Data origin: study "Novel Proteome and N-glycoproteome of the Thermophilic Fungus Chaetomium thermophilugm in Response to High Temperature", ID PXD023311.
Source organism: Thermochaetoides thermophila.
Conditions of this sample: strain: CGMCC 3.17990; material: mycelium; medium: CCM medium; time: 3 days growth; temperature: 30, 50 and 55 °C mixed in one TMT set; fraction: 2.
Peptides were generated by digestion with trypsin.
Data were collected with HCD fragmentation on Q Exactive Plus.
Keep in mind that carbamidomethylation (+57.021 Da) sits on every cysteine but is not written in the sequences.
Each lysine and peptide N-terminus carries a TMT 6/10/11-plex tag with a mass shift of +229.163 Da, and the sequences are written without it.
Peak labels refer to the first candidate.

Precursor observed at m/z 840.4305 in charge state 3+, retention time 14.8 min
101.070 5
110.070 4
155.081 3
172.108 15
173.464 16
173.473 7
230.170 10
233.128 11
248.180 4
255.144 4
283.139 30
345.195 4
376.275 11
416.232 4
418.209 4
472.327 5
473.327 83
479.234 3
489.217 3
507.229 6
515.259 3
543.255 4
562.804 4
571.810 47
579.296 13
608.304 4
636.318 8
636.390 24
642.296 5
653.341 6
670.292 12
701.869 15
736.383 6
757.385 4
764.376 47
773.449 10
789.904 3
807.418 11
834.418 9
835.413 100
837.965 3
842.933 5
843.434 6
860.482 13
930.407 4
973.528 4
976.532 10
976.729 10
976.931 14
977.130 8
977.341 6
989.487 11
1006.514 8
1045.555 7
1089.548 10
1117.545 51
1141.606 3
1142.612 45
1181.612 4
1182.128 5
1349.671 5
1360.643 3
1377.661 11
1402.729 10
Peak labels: immonium Q at 101.070 | immonium H at 110.070 | PG internal at 155.081 | tag ion at 230.170 | PGQ internal at 283.139 | b1 at 345.195 | y1 at 376.275 | b2 at 416.232 | y2 at 473.327 | PGQSH internal at 507.229 | PGQPY internal at 543.255 | y8-H2O^2+ at 562.804 | y8^2+ at 571.810 | b3 at 579.296 | b4 at 636.318 | y3 at 636.390 | y9^2+ at 653.341 | PGQSHY internal at 670.292 | y10^2+ at 701.869 | a5 at 736.383 | y11-NH3^2+ at 757.385 | b5 at 764.376 | y4 at 773.449 | a6 at 807.418 | p-H2O^3+ at 834.418 | b6 at 835.413 | y13^2+ at 842.933 | y13^2+ iso1 at 843.434 | y5 at 860.482 | b8 at 989.487 | y7 at 1045.555 | a9 at 1089.548 | b9 at 1117.545 | y8 at 1142.612 | a11 at 1349.671 | b11-NH3 at 1360.643 | b11 at 1377.661 | y10 at 1402.729
Sequence: DAYGQAPGQPYPGQSHYPK, probability 99%
Modified residues: only the fixed ones
Theoretical neutral mass: 2518.2647 Da
Precursor mass error: +2.0 ppm
Explained intensity: 80%
From protein: Protein kinase C-like (CTHT_0037100, G0S7P8)
Protein positions: 102-120
Measured neutral mass: 2518.270 Da